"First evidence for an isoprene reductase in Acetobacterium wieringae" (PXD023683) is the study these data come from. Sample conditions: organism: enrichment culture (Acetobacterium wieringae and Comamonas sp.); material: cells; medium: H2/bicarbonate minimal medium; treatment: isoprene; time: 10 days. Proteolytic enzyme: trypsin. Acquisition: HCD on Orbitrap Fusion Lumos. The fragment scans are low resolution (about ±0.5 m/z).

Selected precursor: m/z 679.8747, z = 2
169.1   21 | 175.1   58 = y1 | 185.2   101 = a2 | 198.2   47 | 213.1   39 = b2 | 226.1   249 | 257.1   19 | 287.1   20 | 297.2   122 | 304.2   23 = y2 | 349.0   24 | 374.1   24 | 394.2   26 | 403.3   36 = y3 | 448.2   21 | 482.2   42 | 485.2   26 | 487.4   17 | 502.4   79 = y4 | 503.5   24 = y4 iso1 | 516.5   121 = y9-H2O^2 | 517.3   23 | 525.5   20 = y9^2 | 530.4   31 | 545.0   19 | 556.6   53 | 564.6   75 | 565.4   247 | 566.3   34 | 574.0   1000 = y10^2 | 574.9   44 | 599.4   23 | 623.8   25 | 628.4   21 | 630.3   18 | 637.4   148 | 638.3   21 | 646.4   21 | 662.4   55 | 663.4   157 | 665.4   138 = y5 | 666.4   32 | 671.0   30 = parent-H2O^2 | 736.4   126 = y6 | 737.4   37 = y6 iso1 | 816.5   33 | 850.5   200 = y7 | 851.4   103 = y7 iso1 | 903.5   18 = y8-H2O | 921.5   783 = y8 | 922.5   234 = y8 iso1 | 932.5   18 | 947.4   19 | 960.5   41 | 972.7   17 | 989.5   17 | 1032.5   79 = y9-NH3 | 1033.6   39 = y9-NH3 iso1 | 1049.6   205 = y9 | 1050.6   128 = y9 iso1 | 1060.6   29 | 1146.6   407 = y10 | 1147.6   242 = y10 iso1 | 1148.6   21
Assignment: IVPQANAYVVER
Posterior probability: 99%
Modified residues: none | Molecular formula: C61H99N17O18 | Monoisotopic mass: 1357.7354 Da | Mass error: -0.4 ppm | Matched intensity: 69% | Bond coverage: 10 of 11 | Order not shown by the fragments: I1-V2